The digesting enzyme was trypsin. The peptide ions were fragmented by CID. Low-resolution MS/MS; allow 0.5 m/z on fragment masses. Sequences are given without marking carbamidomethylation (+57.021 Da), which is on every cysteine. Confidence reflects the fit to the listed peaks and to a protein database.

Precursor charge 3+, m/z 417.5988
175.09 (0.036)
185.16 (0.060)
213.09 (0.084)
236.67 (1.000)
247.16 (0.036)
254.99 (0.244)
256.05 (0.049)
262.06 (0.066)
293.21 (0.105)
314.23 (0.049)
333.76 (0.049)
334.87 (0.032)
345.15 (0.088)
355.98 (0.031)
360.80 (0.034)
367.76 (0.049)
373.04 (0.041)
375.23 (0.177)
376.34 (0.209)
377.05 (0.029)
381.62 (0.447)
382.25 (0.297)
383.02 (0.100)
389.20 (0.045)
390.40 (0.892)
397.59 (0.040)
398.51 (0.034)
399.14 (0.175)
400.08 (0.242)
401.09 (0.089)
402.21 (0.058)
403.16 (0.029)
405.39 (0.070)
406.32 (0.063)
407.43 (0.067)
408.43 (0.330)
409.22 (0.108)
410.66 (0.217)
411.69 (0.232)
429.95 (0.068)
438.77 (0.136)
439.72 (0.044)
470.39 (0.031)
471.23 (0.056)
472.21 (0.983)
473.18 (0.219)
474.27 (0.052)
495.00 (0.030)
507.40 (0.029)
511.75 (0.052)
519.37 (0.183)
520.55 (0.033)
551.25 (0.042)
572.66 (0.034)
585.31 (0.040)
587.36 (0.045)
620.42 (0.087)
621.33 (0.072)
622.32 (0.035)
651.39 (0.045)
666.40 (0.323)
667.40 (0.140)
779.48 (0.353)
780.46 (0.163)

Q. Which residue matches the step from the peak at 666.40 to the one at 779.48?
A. The observed gap, 113.08, agrees with the residue mass of leucine or isoleucine (L/I), 113.08.

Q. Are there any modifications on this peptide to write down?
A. No.

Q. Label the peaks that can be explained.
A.
  175.09 y1 +R
  262.06 y2 +S
  375.23 y3 +L
  472.21 y4 +P
  236.67 y4++
  585.31 y5 +L
  293.21 y5++
  407.43 y7++ +LD
  666.40 b6
  333.76 b6++
  779.48 b7 +L
  390.40 b7++
  438.77 b8++ +P
  411.69 p-H2O+++
  473.18 y4 isotope
  667.40 b6 isotope
  780.46 b7 isotope

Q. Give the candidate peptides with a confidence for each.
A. KPVILDLPLSR (secure, 99%)

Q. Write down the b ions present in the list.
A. b6, b7 and b8.

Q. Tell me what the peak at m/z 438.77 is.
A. The ion at m/z 438.77 is b8++, corresponding to the first 8 residues (KPVILDLP), charge 2+.

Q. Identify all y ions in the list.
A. y1, y2, y3, y4, y5 and y7.